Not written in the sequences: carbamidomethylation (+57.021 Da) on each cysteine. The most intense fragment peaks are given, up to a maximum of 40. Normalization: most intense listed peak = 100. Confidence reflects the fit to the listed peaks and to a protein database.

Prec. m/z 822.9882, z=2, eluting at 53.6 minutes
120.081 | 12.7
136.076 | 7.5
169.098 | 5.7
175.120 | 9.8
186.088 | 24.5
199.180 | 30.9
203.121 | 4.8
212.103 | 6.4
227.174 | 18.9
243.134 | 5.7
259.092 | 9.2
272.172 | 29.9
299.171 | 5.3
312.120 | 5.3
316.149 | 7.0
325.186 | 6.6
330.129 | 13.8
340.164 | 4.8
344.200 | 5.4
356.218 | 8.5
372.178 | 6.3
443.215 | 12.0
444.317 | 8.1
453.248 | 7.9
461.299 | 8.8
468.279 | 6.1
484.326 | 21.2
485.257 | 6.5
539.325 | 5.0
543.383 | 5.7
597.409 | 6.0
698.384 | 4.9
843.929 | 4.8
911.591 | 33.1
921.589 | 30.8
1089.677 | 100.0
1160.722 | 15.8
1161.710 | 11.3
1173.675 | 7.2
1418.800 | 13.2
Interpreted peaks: 1089.677 [y10], 199.180 [a2], 921.589 [y8], 484.326 [y4], 227.174 [b2], 1160.722 [y11], 330.129 [int. EEA], 1418.800 [y13], 443.215 [int. IEEA], 175.120 [y1], 259.092 [int. EE], 461.299 [y8^2], 356.218 [b3], 325.186 [int. PNL], 485.257 [b4], 212.103 [int. PN], 372.178 [int. IEE], 597.409 [y5], 243.134 [int. IE], 169.098 [int. AP], 312.120 [int. EEA-H2O]
Top candidate: IIEEAPAPNLLPVLR, confident
PTMs: none
Elemental formula: C76H129N19O21
Theoretical neutral mass: 1643.9610 Da
Precursor mass error: +0.5 ppm
Backbone bonds with an ion: 8 of 14
Organism: Legionella pneumophila
Measured neutral mass: 1643.962 Da
Order taken from the database: P6-A7, P8-L10, P12-L14

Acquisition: Species in the dataset: Legionella pneumophila subsp. pneumophila and Legionella pneumophila subsp. pneumophila str. Philadelphia 1. Sample conditions: strain: Philadelphia 1 (ATCC 33152); extract: StrepXT affinity purification, SDS-PAGE gel band. Peptides were produced with trypsin as the protease. Tandem mass spectra were obtained on Orbitrap Exploris 240.